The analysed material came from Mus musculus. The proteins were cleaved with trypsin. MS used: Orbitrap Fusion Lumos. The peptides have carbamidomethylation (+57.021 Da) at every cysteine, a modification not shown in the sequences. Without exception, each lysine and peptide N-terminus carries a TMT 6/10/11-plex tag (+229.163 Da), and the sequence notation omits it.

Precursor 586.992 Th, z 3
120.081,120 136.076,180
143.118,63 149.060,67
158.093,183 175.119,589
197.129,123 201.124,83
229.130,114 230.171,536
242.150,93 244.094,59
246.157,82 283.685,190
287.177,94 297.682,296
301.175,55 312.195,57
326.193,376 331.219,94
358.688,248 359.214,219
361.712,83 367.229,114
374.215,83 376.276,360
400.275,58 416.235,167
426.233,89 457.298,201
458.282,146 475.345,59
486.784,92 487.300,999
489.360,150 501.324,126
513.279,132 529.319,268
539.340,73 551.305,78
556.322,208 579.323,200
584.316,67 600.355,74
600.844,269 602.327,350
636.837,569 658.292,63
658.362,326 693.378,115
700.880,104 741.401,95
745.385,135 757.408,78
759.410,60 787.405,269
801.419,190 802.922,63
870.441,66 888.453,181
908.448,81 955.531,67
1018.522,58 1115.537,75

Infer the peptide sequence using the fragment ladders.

With m/z 586.992 and charge 3+, the precursor has a neutral mass of 1757.954 Da.

Reading the y ions from the C-terminus, with water plus a proton (19.018) as the start:
y1 175.119: +156.101 = R
y2 246.157: +71.038 = A
y3 374.215: +128.058 = Q
y4 487.300: +113.085 = L/I
y5 602.327: +115.027 = possibly D
Taking the last y ion from MH+ leaves 1156.63 = a gap, left open

b series | from N-terminus | start H+ (1.007):
b1 359.214: +358.207 = E with the terminal +229.16
b2 416.235: +57.021 = G
b3 529.319: +113.084 = L/I
b4 658.362: +129.043 = E
b5 787.405: +129.043 = E
b6 888.453: +101.048 = T

Between the cleavages of b 888.453 and y 602.327, by the precursor mass: 269.19 = a gap that fits L/I + R (order open)

So far the sequence reads EGLEET{269.19}{115.027}LQAR, with masses in place of the unread parts. Mass does not tell L from I, so L stands for either.

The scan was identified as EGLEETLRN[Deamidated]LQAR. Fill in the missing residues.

269.19 = LR (calculated 269.185)
115.027 = N[Deamidated] (calculated 115.027)
Calculated mass 1757.947 Da; observed 1757.954 Da.

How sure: 99%
Assigned peaks:
* 158.093 = y1-NH3
* 175.119 = y1
* 229.130 = y2-NH3
* 230.171 = intact tag
* 242.150 = internal LQ
* 246.157 = y2
* 331.219 = a1
* 359.214 = b1
* 374.215 = y3
* 416.235 = b2
* 486.784 = y8++
* 487.300 = y4
* 501.324 = a3
* 513.279 = internal RN[Deamidated]LQ
* 529.319 = b3
* 551.305 = y9++
* 579.323 = b8++
* 602.327 = y5
* 636.837 = b9++
* 658.362 = b4
* 693.378 = b10++
* 700.880 = y12++
* 741.401 = y6-NH3
* 757.408 = b11++
* 759.410 = a5
* 787.405 = b5
* 870.441 = b6-H2O
* 888.453 = b6
* 955.531 = y8-NH3